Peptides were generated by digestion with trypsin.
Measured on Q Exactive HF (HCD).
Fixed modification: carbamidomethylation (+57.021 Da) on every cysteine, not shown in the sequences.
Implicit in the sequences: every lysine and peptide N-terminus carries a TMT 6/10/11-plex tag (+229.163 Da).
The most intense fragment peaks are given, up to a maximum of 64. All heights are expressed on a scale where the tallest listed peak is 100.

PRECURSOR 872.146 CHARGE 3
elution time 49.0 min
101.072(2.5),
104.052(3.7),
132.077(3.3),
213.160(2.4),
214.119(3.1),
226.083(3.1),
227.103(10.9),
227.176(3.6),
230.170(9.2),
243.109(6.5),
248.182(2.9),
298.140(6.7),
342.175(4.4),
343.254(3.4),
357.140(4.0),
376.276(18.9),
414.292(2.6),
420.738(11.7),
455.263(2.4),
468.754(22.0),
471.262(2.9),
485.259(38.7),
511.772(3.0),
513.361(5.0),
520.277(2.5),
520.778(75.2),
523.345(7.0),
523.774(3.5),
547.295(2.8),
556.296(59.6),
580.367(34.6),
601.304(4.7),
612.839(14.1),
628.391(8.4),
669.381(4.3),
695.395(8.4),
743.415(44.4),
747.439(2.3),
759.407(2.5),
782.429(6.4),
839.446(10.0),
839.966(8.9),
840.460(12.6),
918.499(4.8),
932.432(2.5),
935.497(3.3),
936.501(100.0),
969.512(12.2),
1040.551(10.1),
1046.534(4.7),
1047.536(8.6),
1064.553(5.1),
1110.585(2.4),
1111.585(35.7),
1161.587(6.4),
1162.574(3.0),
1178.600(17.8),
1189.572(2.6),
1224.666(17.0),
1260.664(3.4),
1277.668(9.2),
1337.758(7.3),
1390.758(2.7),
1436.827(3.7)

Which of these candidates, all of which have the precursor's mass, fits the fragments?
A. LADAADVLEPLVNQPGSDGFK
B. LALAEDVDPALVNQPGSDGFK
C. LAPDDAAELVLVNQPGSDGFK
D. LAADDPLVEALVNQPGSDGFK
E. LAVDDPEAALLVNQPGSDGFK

LAVDDPEAALLVNQPGSDGFK (E). Match counts for b and y ions: 17 for A, 17 for B, 17 for C, 17 for D and 24 for E.

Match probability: 99%
Fragment annotation: 376.276 (y1), 523.345 (y2), 580.367 (y3), 695.395 (y4), 782.429 (y5), 839.446 (y6), 936.501 (y7), 468.754 (y7^2+), 1064.553 (y8), 1178.600 (y9), 1277.668 (y10), 1390.758 (y11), 343.254 (b1), 414.292 (b2), 513.361 (b3), 628.391 (b4), 743.415 (b5), 840.460 (b6), 969.512 (b7), 1040.551 (b8), 1111.585 (b9), 1224.666 (b10), 1337.758 (b11), 1436.827 (b12), 918.499 (y7-H2O), 1047.536 (y8-NH3), 523.774 (y8-H2O^2+), 1161.587 (y9-NH3), 213.160 (internal LV), 214.119 (internal VN), 227.103 (internal PE), 227.176 (internal LL), 243.109 (internal NQ), 298.140 (internal PEA), 342.175 (internal VNQ), 357.140 (internal PGSD), 455.263 (internal LVNQ), 101.072 (Imm-Q), 230.170 (whole tag)